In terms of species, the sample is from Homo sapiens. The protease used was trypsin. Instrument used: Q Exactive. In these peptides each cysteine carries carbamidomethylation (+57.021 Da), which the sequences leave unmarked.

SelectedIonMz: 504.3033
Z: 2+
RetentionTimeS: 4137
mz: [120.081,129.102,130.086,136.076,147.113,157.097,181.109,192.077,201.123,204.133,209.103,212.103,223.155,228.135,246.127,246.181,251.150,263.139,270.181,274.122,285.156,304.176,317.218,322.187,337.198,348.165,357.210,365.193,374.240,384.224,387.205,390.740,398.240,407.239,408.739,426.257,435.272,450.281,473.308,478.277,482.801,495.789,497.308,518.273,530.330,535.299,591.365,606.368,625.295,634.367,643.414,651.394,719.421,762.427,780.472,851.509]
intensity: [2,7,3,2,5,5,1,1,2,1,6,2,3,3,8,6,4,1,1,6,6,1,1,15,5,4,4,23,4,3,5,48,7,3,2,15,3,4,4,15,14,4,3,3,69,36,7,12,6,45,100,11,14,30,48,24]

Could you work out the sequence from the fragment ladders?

For precursor m/z 504.3033 and charge 2+: neutral mass 1006.592 Da.

For the y series, read from the C-terminus and start from water plus a proton (19.018):
y1 147.113: +128.095 = K
y2 246.181: +99.068 = V
y3 374.240: +128.059 = Q
y4 473.308: +99.068 = V
y5 530.330: +57.022 = G
y6 643.414: +113.084 = L/I
y7 780.472: +137.058 = H
y8 851.509: +71.037 = A
Whole peptide (MH+) minus the last y ion: 156.09 = perhaps R, or G + V (order unknown)

For the b series, read from the N-terminus and start from a proton (1.007):
b? 157.097: +156.090 = perhaps R, or G + V (order unknown)
b? 228.135: +71.038 = A
b? 365.193: +137.058 = H
b? 478.277: +113.084 = L/I
b? 535.299: +57.022 = G
b? 634.367: +99.068 = V
b? 762.427: +128.060 = Q
Taking water and the last b ion from MH+ leaves 227.16 = perhaps K + V (order unknown)

That gives [156.090 Da]AHLGVQVK; these steps do not settle the rest. Mass does not tell L from I, so L stands for either.

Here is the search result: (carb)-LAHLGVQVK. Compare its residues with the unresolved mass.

(carb)-L accounts for the 156.090 gap (calc. 156.090).
Its calculated mass is 1006.592 Da, and the precursor gives 1006.592.

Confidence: very likely
Identified fragments: 129.102 [a1]; 130.086 [y1-NH3]; 147.113 [y1]; 157.097 [b1]; 181.109 [int. AH-CO]; 209.103 [int. AH]; 223.155 [int. HL-CO]; 228.135 [b2]; 246.181 [y2]; 251.150 [int. HL]; 270.181 [int. LGV]; 285.156 [int. GVQ]; 322.187 [int. AHL]; 337.198 [a3]; 357.210 [y3-NH3]; 365.193 [b3]; 374.240 [y3]; 384.224 [int. GVQV]; 390.740 [y7++]; 398.240 [int. LGVQ]; 407.239 [int. HLGV]; 426.257 [y8++]; 450.281 [a4]; 473.308 [y4]; 478.277 [b4]; 495.789 [parent-NH3++]; 530.330 [y5]; 535.299 [b5]; 606.368 [a6]; 634.367 [b6]; 643.414 [y6]; 762.427 [b7]; 780.472 [y7]; 851.509 [y8]